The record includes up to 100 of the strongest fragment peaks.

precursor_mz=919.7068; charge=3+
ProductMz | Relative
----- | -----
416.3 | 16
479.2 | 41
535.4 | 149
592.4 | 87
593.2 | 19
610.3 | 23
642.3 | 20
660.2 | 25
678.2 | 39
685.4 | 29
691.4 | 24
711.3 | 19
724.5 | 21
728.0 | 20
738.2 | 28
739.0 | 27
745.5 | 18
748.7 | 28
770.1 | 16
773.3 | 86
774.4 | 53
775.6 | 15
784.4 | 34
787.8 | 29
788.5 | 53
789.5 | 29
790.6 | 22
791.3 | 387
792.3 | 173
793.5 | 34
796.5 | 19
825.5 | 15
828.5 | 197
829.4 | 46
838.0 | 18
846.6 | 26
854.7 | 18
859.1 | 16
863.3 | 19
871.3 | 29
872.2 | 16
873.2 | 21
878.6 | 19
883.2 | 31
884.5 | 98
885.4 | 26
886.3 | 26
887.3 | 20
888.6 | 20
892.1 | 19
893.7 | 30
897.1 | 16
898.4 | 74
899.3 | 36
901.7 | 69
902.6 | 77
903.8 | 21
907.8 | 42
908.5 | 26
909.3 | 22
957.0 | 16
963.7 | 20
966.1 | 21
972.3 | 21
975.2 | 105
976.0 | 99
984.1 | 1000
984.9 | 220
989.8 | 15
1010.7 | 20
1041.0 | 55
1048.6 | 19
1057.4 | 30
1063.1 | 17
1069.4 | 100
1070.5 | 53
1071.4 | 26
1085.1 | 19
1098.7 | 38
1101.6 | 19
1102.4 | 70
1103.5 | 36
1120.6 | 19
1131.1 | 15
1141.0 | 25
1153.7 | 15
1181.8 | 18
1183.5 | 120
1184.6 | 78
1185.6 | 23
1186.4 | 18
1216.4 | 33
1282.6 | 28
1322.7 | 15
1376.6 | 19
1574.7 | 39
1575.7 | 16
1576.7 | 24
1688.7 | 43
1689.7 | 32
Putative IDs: {"GDTC[+57.0215]EDIPDVC[+57.0215]NVVNPC[+57.0215]TTMGSC[+57.0215]R": "99%"}
Mods: carbamidomethylation on C4, carbamidomethylation on C11, carbamidomethylation on C17 and carbamidomethylation on C23
Formula: C106H173N33O43S5
Error: +0.6 ppm
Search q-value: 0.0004
Measured neutral mass: 2756.099 Da
Interpreted peaks: y4 = 479.2, y9 2+ = 535.4, y10 2+ = 592.4, y5 = 610.3, b6-H2O = 660.2, b6 = 678.2, y12 2+ = 691.4, b7-H2O = 773.3, b7-H2O isotope = 774.4, b14 2+ = 787.8, b7 = 791.3, b7 isotope = 792.3, y14 2+ = 828.5, b16-H2O 2+ = 884.5, y8 = 972.3, y17-H2O 2+ = 975.2, y17 2+ = 984.1, y9 = 1069.4, y9 isotope = 1070.5, b10 = 1102.4, b10 isotope = 1103.5, y10 = 1183.5, y10 isotope = 1184.6, y11 = 1282.6, b12 = 1376.6, b14 = 1574.7, b14 isotope = 1575.7, b15 = 1688.7, b15 isotope = 1689.7

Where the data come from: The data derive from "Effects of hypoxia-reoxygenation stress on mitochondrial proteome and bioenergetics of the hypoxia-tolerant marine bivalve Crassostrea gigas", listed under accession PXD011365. The sample was taken from Magallana gigas. The sample: material: gill mitochondria; extract: phosphoprotein-enriched mitochondrial proteins. The protein sample was treated with trypsin for digestion. MS2 resolution: low (0.5 m/z tolerance).